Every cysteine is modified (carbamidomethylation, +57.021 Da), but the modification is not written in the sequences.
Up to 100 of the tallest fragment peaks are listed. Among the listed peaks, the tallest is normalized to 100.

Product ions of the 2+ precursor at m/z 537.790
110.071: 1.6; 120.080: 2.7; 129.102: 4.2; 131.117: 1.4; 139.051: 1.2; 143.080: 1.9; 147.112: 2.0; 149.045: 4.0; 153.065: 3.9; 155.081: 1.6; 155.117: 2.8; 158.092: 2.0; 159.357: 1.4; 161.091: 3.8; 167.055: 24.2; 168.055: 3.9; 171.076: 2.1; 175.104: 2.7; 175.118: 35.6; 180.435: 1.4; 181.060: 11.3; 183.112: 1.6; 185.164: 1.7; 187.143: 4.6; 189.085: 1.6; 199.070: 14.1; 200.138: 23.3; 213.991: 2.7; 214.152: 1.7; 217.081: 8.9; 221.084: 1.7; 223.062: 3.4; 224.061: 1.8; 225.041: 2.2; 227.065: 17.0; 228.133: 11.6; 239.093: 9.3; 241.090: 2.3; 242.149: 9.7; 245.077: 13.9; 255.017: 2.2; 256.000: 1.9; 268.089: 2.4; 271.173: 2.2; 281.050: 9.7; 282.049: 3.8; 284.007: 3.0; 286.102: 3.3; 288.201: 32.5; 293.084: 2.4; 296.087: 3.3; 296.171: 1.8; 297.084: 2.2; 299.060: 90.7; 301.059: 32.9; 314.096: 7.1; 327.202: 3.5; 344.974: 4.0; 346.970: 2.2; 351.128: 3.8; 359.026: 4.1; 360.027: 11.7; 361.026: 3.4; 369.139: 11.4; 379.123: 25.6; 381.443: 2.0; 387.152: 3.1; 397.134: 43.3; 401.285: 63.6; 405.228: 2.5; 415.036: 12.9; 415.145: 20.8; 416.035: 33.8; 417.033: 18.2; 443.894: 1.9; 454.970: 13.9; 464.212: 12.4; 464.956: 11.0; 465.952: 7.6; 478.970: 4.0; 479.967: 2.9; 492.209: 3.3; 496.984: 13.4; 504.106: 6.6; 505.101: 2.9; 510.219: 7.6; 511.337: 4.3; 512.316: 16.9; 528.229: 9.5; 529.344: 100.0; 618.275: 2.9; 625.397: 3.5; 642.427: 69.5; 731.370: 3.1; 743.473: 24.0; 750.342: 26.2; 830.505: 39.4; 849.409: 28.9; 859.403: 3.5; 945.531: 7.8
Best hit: EDSTLQLLR
Reliability: almost certain, 99%
Modified residues: none; Calculated mass: 1073.5717 Da; Backbone bonds with an ion: 8 of 8; From protein: Protein chibby homolog 2 (CBY2, Q8NA61); Organism: Homo sapiens; Observed mass: 1073.565 Da; Residues the ladder does not order: none
Peak annotations:
158.09  y1-17
161.09  internal ST-28
171.08  internal ST-18
175.12  y1
189.09  internal ST
214.15  internal LQ-28
217.08  a2
227.07  b2-18
242.15  internal LQ
245.08  b2
271.17  y2-17
288.20  y2
314.10  b3-18
401.29  y3
415.15  b4-18
512.32  y4-17
528.23  b5-18
529.34  y4
625.40  y5-17
642.43  y5
743.47  y6
830.51  y7
945.53  y8

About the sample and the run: Taxon: Homo sapiens. Enzymatic digestion was performed using trypsin. Fragmented by HCD.